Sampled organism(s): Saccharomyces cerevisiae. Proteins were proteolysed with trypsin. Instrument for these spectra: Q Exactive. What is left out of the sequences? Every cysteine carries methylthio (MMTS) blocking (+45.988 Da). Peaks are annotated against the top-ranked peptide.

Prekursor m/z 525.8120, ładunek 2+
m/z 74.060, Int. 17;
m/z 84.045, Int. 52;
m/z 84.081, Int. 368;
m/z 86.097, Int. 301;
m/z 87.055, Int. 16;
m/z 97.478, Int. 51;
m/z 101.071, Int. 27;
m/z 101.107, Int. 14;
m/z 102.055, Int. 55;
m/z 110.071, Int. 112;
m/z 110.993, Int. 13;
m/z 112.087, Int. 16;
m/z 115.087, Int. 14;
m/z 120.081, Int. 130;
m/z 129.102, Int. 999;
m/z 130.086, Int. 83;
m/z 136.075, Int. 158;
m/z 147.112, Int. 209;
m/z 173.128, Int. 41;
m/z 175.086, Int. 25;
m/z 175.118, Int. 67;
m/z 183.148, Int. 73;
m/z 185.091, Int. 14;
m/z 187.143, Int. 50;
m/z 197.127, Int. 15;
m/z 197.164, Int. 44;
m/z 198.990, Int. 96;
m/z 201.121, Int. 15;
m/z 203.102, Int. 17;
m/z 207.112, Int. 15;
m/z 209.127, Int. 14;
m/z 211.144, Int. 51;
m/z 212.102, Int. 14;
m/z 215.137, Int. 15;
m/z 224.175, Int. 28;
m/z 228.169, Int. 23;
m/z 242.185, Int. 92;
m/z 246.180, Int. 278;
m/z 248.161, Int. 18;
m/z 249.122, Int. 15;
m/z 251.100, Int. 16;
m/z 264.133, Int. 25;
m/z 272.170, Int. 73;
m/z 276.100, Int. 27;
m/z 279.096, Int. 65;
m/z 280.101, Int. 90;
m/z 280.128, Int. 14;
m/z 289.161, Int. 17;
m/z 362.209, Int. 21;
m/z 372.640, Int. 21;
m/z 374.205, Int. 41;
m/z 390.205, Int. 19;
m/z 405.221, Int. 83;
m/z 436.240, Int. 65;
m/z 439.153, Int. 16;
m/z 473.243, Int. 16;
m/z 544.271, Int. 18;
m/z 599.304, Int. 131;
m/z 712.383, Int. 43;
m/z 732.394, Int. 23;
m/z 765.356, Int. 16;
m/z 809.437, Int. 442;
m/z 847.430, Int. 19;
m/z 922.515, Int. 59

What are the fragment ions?
147.112: y1, 248.161: y2, 436.240: y4, 599.304: y5, 712.383: y6, 809.437: y7, 405.221: y7++, 922.515: y8, 242.185: b2, 129.102: y1-H2O, 130.086: y1-NH3, 224.175: b2-H2O, 101.107: a1, 374.205: internal-PLY, 74.060: imm(T), 84.081: imm(K-NH3), 86.097: imm(L/I), 136.075: imm(Y)

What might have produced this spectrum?
KLPLYSTTK
Estimated probability: 99%

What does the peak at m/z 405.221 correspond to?
The identity of the m/z 405.221 peak is y7++: the last 7 residues (PLYSTTK), charge 2+.

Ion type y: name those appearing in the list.
y1, y2, y4, y5, y6, y7 and y8.

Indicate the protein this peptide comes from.
Isocitrate dehydrogenase [NADP] cytoplasmic (IDP2, P41939), residues 204 to 212.